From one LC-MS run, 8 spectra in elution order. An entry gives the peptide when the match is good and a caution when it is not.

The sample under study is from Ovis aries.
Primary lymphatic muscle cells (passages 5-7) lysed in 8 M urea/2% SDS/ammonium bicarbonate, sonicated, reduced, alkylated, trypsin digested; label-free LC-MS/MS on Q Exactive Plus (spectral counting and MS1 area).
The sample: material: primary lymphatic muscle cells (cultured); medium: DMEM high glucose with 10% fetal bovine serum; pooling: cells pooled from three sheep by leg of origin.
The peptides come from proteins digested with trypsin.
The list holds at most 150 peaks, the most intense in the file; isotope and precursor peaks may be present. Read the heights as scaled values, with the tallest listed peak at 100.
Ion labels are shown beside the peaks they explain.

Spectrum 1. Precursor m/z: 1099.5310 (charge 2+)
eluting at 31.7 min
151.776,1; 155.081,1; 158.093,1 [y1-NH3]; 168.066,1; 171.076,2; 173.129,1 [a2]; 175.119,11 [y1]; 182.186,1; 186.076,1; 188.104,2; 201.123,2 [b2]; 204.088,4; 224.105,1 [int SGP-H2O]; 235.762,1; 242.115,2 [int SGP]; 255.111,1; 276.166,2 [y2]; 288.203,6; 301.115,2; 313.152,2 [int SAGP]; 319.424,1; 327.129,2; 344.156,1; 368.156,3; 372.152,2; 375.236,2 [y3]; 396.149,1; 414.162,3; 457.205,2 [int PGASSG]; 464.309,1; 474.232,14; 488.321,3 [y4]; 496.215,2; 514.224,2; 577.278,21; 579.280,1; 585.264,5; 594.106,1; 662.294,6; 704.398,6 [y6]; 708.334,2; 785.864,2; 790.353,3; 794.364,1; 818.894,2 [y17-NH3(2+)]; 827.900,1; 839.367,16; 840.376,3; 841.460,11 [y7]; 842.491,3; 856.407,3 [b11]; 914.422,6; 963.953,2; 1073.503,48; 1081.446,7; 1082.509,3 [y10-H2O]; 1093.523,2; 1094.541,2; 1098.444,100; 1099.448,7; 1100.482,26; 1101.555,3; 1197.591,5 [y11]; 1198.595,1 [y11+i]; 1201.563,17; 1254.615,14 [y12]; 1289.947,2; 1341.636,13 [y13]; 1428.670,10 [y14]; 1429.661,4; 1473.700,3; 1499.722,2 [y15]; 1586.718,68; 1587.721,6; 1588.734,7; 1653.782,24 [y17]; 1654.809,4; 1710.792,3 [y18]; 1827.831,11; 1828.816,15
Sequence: SLAGSAGPGASSGPSGDHSELVTR with an M+1 precursor
Assignment confidence: 99%
Molecular formula: C89H145N29O36

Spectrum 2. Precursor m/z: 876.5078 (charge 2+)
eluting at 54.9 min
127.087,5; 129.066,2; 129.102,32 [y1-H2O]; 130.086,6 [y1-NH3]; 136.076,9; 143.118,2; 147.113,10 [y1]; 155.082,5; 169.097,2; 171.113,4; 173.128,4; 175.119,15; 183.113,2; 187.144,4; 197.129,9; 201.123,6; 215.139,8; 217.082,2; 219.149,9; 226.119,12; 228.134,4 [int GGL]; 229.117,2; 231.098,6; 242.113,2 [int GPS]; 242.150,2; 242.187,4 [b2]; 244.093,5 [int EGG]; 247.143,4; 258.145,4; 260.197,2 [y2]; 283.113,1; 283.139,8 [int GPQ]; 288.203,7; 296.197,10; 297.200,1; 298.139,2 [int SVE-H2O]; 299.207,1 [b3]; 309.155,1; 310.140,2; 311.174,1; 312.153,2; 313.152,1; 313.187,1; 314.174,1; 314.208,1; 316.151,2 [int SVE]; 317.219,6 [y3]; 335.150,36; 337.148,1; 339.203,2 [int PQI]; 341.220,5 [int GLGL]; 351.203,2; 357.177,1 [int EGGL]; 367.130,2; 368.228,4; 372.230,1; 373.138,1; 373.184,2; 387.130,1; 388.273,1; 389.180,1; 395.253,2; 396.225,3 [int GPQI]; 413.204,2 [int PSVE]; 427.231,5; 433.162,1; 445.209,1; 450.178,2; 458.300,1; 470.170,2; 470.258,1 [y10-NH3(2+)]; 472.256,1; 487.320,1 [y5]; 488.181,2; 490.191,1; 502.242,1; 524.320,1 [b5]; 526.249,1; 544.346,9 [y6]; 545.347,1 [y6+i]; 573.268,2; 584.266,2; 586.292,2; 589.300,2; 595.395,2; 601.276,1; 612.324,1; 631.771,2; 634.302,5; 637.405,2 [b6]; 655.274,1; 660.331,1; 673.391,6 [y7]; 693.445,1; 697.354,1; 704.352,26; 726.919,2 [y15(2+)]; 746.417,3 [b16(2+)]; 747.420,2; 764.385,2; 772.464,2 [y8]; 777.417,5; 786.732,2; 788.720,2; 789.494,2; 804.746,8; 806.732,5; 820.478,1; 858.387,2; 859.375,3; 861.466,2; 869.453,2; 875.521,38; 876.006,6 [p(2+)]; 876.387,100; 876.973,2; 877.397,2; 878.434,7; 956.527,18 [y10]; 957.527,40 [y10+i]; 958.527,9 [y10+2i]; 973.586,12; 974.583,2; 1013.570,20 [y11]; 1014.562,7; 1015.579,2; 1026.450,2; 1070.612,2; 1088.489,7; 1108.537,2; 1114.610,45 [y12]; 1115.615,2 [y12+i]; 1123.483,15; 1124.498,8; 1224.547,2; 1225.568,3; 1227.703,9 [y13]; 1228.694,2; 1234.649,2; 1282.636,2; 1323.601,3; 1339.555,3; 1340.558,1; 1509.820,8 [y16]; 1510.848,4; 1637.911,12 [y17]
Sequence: LKGPQITGPSVEGGLGLK with an M+1 precursor
Assignment confidence: 99%
Molecular formula: C78H135N21O24

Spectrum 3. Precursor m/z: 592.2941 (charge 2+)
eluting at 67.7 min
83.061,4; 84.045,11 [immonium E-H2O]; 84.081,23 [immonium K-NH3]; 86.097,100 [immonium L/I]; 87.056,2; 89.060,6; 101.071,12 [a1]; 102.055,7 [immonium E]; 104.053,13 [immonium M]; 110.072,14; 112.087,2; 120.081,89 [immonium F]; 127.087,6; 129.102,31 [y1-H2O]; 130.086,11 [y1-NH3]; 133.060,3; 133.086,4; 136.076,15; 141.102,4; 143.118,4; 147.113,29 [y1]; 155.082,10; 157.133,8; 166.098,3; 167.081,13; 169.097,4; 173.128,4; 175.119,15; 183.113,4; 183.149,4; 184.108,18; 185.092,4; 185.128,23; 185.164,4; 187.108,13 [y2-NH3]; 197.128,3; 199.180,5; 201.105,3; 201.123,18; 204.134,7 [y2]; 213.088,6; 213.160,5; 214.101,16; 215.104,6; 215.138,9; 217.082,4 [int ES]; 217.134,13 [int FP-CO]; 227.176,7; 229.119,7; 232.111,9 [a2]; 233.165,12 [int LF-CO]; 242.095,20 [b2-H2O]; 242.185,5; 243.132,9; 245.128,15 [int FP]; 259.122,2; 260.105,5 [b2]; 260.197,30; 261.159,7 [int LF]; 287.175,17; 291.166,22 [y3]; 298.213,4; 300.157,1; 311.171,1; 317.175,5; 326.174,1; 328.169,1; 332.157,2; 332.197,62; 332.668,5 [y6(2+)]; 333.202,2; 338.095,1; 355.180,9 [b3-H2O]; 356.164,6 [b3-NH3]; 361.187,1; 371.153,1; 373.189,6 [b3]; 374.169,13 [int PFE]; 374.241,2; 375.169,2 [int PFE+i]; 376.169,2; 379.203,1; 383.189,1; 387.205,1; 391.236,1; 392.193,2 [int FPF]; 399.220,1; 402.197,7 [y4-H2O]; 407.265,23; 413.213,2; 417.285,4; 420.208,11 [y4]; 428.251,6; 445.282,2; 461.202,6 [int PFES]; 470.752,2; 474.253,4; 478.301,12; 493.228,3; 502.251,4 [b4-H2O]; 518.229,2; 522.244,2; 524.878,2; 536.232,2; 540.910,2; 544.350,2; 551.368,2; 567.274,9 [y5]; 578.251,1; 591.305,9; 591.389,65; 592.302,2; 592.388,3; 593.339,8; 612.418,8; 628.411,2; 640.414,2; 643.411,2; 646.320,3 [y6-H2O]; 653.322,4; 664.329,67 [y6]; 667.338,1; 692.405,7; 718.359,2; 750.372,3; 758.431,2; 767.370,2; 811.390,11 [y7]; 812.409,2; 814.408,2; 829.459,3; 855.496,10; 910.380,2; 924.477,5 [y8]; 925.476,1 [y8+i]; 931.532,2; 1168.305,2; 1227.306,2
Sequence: QMLFPFESGK
Assignment confidence: 99%
Molecular formula: C55H82N12O15S | Protein match: Galectin 3 (LGALS3, A0AC11BWA1)

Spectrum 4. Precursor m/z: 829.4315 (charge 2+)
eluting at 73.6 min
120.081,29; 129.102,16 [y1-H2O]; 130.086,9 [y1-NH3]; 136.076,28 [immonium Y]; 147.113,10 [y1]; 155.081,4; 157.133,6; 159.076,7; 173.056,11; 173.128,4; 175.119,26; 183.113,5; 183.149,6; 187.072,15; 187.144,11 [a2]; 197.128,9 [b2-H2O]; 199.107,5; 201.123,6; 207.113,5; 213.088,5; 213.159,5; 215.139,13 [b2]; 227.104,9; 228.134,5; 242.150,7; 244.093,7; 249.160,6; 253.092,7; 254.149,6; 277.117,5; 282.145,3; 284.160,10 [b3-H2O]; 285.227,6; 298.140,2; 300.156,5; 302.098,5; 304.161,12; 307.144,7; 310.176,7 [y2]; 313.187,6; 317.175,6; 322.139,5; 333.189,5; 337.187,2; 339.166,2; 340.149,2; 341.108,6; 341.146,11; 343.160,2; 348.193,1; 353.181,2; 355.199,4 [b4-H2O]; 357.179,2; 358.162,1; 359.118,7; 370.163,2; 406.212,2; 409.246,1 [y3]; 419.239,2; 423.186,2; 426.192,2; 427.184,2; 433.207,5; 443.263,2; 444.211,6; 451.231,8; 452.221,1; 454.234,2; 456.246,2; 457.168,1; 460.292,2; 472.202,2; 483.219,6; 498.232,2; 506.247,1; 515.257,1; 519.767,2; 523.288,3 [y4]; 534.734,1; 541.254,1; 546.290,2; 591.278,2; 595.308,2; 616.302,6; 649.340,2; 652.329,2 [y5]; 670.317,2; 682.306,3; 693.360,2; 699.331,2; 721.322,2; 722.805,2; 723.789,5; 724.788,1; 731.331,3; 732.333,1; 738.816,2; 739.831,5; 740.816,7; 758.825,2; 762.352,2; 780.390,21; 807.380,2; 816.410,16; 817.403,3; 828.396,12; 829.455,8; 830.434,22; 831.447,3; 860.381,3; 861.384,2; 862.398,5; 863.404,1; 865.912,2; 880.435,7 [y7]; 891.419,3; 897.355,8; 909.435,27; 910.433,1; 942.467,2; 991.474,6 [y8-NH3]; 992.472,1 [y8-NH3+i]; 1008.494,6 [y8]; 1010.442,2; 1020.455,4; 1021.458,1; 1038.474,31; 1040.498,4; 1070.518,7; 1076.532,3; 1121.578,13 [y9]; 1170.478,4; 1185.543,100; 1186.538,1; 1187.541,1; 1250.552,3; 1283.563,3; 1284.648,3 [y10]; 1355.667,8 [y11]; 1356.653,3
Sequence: ITSAYLQDIENVYK with an M+1 precursor
Assignment confidence: 99%
Molecular formula: C75H117N17O25

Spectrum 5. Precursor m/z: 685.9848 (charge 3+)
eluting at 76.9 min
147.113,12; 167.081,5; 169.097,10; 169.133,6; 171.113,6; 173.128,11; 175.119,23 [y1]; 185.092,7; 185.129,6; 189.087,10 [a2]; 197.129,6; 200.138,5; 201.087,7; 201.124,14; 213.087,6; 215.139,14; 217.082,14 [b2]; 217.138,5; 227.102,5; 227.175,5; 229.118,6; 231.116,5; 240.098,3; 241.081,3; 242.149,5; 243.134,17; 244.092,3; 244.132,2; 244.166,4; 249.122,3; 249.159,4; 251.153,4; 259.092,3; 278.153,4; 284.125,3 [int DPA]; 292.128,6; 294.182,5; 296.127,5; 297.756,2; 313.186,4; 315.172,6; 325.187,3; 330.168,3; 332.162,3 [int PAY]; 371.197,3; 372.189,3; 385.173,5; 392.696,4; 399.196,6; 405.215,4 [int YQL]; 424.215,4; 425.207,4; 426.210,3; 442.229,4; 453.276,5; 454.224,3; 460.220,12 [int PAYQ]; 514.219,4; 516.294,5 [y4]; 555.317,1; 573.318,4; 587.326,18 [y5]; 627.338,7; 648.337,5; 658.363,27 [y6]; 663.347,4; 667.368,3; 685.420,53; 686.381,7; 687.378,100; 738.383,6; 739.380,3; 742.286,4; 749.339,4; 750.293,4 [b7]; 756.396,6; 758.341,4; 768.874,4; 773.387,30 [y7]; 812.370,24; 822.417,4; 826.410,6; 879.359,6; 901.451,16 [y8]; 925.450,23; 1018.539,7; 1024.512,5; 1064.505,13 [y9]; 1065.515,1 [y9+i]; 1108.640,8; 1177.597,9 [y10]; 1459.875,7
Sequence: SESDPAYQLYQDAANNLR with an M+1 precursor
Assignment confidence: 98%
Molecular formula: C87H131N25O33 | Protein match: Protein disulfide-isomerase A4 (JEQ12_015860, A0A6P7E144)

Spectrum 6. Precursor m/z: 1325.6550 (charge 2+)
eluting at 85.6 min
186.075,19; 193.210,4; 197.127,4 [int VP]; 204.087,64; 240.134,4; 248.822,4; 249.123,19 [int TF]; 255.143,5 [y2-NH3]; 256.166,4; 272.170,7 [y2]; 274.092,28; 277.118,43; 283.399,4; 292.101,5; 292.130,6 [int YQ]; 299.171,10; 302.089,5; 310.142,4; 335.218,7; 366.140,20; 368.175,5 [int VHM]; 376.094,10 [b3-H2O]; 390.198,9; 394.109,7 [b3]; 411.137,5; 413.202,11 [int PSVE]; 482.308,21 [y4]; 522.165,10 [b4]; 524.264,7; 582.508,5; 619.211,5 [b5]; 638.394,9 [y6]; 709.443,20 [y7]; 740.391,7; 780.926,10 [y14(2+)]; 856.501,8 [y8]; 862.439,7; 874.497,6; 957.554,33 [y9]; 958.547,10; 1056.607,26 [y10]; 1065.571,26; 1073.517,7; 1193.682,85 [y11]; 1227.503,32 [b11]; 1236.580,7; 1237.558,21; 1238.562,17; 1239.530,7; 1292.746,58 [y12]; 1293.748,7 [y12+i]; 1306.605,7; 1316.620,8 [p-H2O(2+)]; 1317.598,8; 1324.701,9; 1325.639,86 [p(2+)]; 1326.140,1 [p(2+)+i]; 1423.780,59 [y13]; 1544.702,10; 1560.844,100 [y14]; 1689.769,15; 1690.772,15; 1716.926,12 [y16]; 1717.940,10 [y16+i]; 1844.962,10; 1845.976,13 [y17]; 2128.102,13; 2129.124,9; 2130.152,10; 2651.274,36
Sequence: C[+39.9949]SYQPSVEGVHMVHVTFAGVPIPR
Assignment confidence: 70%

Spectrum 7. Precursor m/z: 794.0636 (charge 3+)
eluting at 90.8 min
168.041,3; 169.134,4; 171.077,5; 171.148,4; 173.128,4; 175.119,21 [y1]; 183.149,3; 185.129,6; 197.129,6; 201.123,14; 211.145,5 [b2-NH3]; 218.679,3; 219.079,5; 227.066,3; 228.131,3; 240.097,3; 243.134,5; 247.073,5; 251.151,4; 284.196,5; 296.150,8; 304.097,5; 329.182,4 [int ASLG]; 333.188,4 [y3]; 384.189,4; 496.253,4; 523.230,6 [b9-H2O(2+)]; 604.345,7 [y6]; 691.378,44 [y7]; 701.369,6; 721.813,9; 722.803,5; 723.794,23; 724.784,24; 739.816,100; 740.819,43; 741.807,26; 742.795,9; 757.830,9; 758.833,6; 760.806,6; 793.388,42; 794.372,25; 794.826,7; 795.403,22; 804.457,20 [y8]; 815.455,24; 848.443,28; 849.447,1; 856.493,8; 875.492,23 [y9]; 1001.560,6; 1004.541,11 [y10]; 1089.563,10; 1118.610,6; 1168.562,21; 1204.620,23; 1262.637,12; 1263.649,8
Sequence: KVEEDTMTEQALEALSASLGTR with an M+1 precursor
Assignment confidence: 90%
Molecular formula: C98H167N27O39S

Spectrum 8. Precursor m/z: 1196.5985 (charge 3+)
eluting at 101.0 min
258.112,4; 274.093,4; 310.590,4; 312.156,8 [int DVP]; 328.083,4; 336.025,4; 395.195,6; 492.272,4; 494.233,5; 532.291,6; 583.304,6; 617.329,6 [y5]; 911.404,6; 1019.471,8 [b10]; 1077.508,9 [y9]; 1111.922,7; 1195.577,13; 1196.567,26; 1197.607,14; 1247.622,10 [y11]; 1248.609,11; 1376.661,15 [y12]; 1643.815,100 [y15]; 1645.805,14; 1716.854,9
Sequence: GLLSDSMTDVPVDTAVAAQAPAVEGLTETEAEELR with an M+2 precursor
Assignment confidence: 60%